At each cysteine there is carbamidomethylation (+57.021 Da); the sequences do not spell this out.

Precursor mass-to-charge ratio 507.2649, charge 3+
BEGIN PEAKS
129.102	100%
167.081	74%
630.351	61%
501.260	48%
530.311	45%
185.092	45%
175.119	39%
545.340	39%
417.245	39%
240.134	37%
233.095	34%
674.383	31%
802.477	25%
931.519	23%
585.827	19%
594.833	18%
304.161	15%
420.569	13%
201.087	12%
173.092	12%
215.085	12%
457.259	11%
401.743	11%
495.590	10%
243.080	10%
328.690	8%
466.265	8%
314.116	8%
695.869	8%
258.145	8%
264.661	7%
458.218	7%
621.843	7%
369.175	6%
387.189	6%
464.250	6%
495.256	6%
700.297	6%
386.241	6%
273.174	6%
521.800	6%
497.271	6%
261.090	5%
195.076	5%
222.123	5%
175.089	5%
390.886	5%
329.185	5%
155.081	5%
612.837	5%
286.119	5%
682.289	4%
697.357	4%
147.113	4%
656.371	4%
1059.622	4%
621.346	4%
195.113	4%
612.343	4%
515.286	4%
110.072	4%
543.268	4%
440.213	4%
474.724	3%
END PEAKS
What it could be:
1. EMAEKEKEKIER [0.99]
Chemical formula: C63H110N18O23S
Mass error: +1.1 ppm
Explained intensity: 67%
From protein: Moesin (MSN, P26038)
Species: Homo sapiens
Observed mass: 1518.773 Da
Residues whose order the peaks leave open: none
Peak annotations:
BEGIN PEAKS
129.102	100% = unknown
167.081	74% = unknown
630.351	61% = y10^2
501.260	48% = precursor-H2O^3
530.311	45% = y8^2
185.092	45% = unknown
175.119	39% = y1
545.340	39% = y4
417.245	39% = y3
240.134	37% = internal EK-H2O
233.095	34% = a2
674.383	31% = y5
802.477	25% = y6
931.519	23% = y7
585.827	19% = y9-H2O^2
594.833	18% = y9^2
304.161	15% = y2
420.569	13% = y10^3
201.087	12% = internal AE
173.092	12% = internal AE-CO
215.085	12% = unknown
457.259	11% = y7-H2O^2
401.743	11% = y6^2
495.590	10% = unknown
243.080	10% = b2-H2O
328.690	8% = y5-H2O^2
466.265	8% = y7^2
314.116	8% = b3-H2O
695.869	8% = y11^2
258.145	8% = internal EK
264.661	7% = y4-NH3^2
458.218	7% = unknown
621.843	7% = y10-NH3^2
369.175	6% = internal EKE-H2O
387.189	6% = internal EKE
464.250	6% = y11^3
495.256	6% = unknown
700.297	6% = b6-H2O
386.241	6% = internal KEK
273.174	6% = y4^2
521.800	6% = y8-NH3^2
497.271	6% = unknown
261.090	5% = b2
195.076	5% = unknown
222.123	5% = unknown
175.089	5% = unknown
390.886	5% = unknown
329.185	5% = y5-NH3^2
155.081	5% = unknown
612.837	5% = unknown
286.119	5% = unknown
682.289	4% = unknown
697.357	4% = unknown
147.113	4% = unknown
656.371	4% = y5-H2O
1059.622	4% = y8
621.346	4% = y10-H2O^2
195.113	4% = unknown
612.343	4% = unknown
515.286	4% = unknown
110.072	4% = unknown
543.268	4% = b9-H2O^2
440.213	4% = unknown
474.724	3% = unknown
END PEAKS

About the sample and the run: The sample derives from Homo sapiens. Peptides were generated by digestion with trypsin. Ion dissociation was performed by HCD.